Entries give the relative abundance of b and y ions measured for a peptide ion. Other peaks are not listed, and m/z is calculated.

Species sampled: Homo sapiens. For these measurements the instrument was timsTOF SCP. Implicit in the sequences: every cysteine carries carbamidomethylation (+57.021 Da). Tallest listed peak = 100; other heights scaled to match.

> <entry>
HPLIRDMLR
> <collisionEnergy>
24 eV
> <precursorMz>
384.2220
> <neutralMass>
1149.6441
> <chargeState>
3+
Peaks
mass=210.125, height=36 <y(3)(2+)>;
mass=288.203, height=31 <y(2)>;
mass=345.689, height=35 <y(5)(2+)>;
mass=366.711, height=51 <b(6)(2+)>;
mass=402.231, height=55 <y(6)(2+)>;
mass=419.243, height=39 <y(3)>;
mass=458.773, height=50 <y(7)(2+)>;
mass=461.287, height=34 <b(4)>;
mass=507.300, height=100 <y(8)(2+)>;
mass=534.270, height=35 <y(4)>;
mass=690.372, height=29 <y(5)>

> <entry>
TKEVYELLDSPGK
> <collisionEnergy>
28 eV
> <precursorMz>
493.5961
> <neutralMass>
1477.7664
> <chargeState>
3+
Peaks
mass=301.187, height=21 <y(3)>;
mass=359.193, height=28 <b(3)>;
mass=365.211, height=14 <y(7)(2+)>;
mass=388.219, height=28 <y(4)>;
mass=458.261, height=22 <b(4)>;
mass=503.246, height=100 <y(5)>;
mass=616.330, height=47 <y(6)>;
mass=621.324, height=15 <b(5)>;
mass=729.414, height=17 <y(7)>;
mass=750.367, height=12 <b(6)>;
mass=858.457, height=9 <y(8)>;
mass=863.451, height=18 <b(7)>

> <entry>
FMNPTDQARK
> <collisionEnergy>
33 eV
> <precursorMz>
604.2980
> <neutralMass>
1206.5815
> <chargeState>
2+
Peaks
mass=279.116, height=82 <b(2)>;
mass=393.159, height=66 <b(3)>;
mass=502.310, height=77 <y(4)>;
mass=617.337, height=85 <y(5)>;
mass=718.384, height=100 <y(6)>;
mass=815.437, height=78 <y(7)>;
mass=929.480, height=32 <y(8)>;
mass=1060.520, height=72 <y(9)>

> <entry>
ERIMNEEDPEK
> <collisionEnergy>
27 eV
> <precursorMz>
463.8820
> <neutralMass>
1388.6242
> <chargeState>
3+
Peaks
mass=244.621, height=31 <y(4)(2+)>;
mass=276.155, height=19 <y(2)>;
mass=286.151, height=35 <b(2)>;
mass=373.208, height=100 <y(3)>;
mass=387.184, height=35 <b(6)(2+)>;
mass=399.235, height=67 <b(3)>;
mass=488.235, height=16 <y(4)>;
mass=530.276, height=54 <b(4)>;
mass=617.278, height=59 <y(5)>;
mass=644.318, height=67 <b(5)>;
mass=746.320, height=27 <y(6)>;
mass=773.361, height=36 <b(6)>;
mass=860.363, height=24 <y(7)>;
mass=902.404, height=9 <b(7)>

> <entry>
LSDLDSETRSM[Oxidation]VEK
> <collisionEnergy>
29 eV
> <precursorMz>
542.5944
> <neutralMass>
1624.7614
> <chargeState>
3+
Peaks
mass=201.123, height=34 <b(2)>;
mass=276.155, height=25 <y(2)>;
mass=316.150, height=22 <b(3)>;
mass=375.224, height=18 <y(3)>;
mass=429.234, height=12 <b(4)>;
mass=433.724, height=35 <y(7)(2+)>;
mass=541.761, height=23 <y(9)(2+)>;
mass=599.274, height=23 <y(10)(2+)>;
mass=631.293, height=14 <b(6)>;
mass=655.816, height=21 <y(11)(2+)>;
mass=713.330, height=43 <y(12)(2+)>;
mass=756.846, height=100 <y(13)(2+)>;
mass=765.392, height=18 <y(6)>;
mass=866.440, height=8 <y(7)>;
mass=995.483, height=23 <y(8)>;
mass=1082.515, height=16 <y(9)>;
mass=1104.517, height=14 <b(10)>;
mass=1197.542, height=5 <y(10)>

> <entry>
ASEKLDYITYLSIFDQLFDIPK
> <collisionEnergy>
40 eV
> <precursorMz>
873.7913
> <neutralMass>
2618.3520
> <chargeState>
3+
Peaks
mass=244.166, height=61 <y(2)>;
mass=357.250, height=56 <y(3)>;
mass=472.277, height=55 <y(4)>;
mass=529.298, height=48 <b(5)>;
mass=561.795, height=66 <y(9)(2+)>;
mass=592.795, height=60 <b(10)(2+)>;
mass=618.337, height=6 <y(10)(2+)>;
mass=619.345, height=41 <y(5)>;
mass=644.325, height=60 <b(6)>;
mass=649.337, height=100 <b(11)(2+)>;
mass=661.853, height=44 <y(11)(2+)>;
mass=732.429, height=32 <y(6)>;
mass=807.388, height=27 <b(7)>;
mass=860.488, height=46 <y(7)>;
mass=920.472, height=48 <b(8)>;
mass=975.515, height=14 <y(8)>;
mass=1122.583, height=53 <y(9)>;
mass=1132.062, height=39 <b(19)(2+)>;
mass=1184.583, height=52 <b(10)>;
mass=1297.667, height=21 <b(11)>;
mass=1322.699, height=27 <y(11)>

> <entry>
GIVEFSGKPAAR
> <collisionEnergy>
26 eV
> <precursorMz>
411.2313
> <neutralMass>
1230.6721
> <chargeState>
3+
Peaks
mass=271.674, height=29 <y(5)(2+)>;
mass=343.701, height=50 <y(7)(2+)>;
mass=414.246, height=70 <y(4)>;
mass=417.235, height=45 <y(8)(2+)>;
mass=481.756, height=54 <y(9)(2+)>;
mass=493.769, height=4 <b(10)(2+)>;
mass=531.291, height=65 <y(10)(2+)>;
mass=542.341, height=45 <y(5)>;
mass=599.362, height=41 <y(6)>;
mass=686.394, height=29 <y(7)>;
mass=833.463, height=100 <y(8)>;
mass=962.505, height=35 <y(9)>

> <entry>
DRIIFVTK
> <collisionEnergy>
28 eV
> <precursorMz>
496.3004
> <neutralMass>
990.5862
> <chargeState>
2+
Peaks
mass=248.160, height=41 <y(2)>;
mass=272.135, height=4 <b(2)>;
mass=347.229, height=30 <y(3)>;
mass=494.297, height=31 <y(4)>;
mass=498.303, height=49 <b(4)>;
mass=607.381, height=21 <y(5)>;
mass=645.372, height=71 <b(5)>;
mass=720.465, height=22 <y(6)>;
mass=744.440, height=100 <b(6)>;
mass=845.488, height=20 <b(7)>

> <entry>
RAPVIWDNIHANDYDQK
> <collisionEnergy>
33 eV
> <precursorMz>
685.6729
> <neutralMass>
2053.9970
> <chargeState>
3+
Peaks
mass=390.198, height=19 <y(3)>;
mass=424.267, height=25 <b(4)>;
mass=533.296, height=30 <b(9)(2+)>;
mass=552.259, height=52 <y(9)(2+)>;
mass=553.262, height=30 <y(4)>;
mass=694.365, height=100 <b(12)(2+)>;
mass=751.879, height=22 <b(13)(2+)>;
mass=782.332, height=30 <y(6)>;
mass=838.457, height=25 <b(7)>;
mass=853.369, height=41 <y(7)>;
mass=890.924, height=22 <b(15)(2+)>;
mass=952.500, height=19 <b(8)>;
mass=990.428, height=28 <y(8)>;
mass=1065.584, height=24 <b(9)>

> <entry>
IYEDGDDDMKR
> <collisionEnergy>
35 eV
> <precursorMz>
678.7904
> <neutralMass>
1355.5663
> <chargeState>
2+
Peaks
mass=277.155, height=49 <b(2)>;
mass=303.214, height=58 <y(2)>;
mass=406.197, height=36 <b(3)>;
mass=434.254, height=100 <y(3)>;
mass=521.224, height=42 <b(4)>;
mass=549.281, height=40 <y(4)>;
mass=664.308, height=44 <y(5)>;
mass=693.273, height=34 <b(6)>;
mass=779.335, height=40 <y(6)>;
mass=808.300, height=30 <b(7)>;
mass=836.357, height=43 <y(7)>;
mass=923.326, height=31 <b(8)>;
mass=951.384, height=68 <y(8)>;
mass=1080.426, height=33 <y(9)>;
mass=1243.490, height=32 <y(10)>

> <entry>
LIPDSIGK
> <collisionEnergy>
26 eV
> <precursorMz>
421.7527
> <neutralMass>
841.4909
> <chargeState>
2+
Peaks
mass=227.175, height=11 <b(2)>;
mass=317.218, height=25 <y(3)>;
mass=404.250, height=44 <y(4)>;
mass=519.277, height=32 <y(5)>;
mass=526.287, height=19 <b(5)>;
mass=616.330, height=100 <y(6)>;
mass=729.414, height=20 <y(7)>

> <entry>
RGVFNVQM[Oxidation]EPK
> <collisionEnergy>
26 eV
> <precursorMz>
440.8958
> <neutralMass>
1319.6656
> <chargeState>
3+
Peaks
mass=244.166, height=90 <y(2)>;
mass=313.198, height=77 <b(3)>;
mass=460.267, height=75 <b(4)>;
mass=520.244, height=52 <y(4)>;
mass=574.310, height=100 <b(5)>;
mass=648.302, height=57 <y(5)>;
mass=673.378, height=72 <b(6)>;
mass=747.371, height=61 <y(6)>;
mass=861.413, height=6 <y(7)>